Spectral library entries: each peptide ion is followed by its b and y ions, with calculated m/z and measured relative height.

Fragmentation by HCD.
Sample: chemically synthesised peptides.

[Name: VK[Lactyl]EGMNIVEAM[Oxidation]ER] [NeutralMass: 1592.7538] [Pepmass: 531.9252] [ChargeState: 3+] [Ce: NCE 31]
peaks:
175.119 / 388 "y1"
226.102 / 3 "y3^2+"
243.632 / 102 "b4^2+"
261.621 / 5 "y4^2+"
300.192 / 469 "b2"
304.162 / 59 "y2"
366.173 / 65 "b6^2+"
375.676 / 6 "y6^2+"
422.715 / 25 "b7^2+"
429.234 / 181 "b3"
451.197 / 110 "y3"
472.250 / 28 "b8^2+"
486.256 / 148 "b4"
522.234 / 407 "y4"
572.289 / 7 "b10^2+"
617.296 / 200 "b5"
651.277 / 999 "y5"
731.339 / 480 "b6"
750.345 / 506 "y6"
844.423 / 228 "b7"
863.429 / 10 "y7"
943.492 / 9 "b8"

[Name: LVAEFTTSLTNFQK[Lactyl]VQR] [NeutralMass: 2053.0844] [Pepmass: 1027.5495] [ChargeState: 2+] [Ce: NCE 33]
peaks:
175.119 / 246 "y1"
213.160 / 468 "b2"
284.197 / 231 "b3"
303.178 / 280 "y2"
402.246 / 245 "y3"
413.239 / 152 "b4"
602.362 / 251 "y4"
730.421 / 162 "y5"
877.489 / 283 "y6"
991.532 / 496 "y7"
1092.580 / 999 "y8"
1205.664 / 403 "y9"
1292.696 / 662 "y10"
1393.743 / 621 "y11"
1494.791 / 550 "y12"
1641.859 / 302 "y13"
1770.902 / 75 "y14"
1841.939 / 59 "y15"

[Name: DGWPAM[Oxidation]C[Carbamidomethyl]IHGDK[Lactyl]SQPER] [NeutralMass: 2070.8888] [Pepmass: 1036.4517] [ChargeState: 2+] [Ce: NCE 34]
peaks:
175.119 / 293 "y1"
359.135 / 179 "b3"
401.214 / 411 "y3"
529.273 / 138 "y4"
563.268 / 138 "y9^2+"
616.305 / 127 "y5"
816.421 / 364 "y6"
931.448 / 147 "y7"
988.469 / 978 "y8"
1125.528 / 999 "y9"
1238.612 / 319 "y10"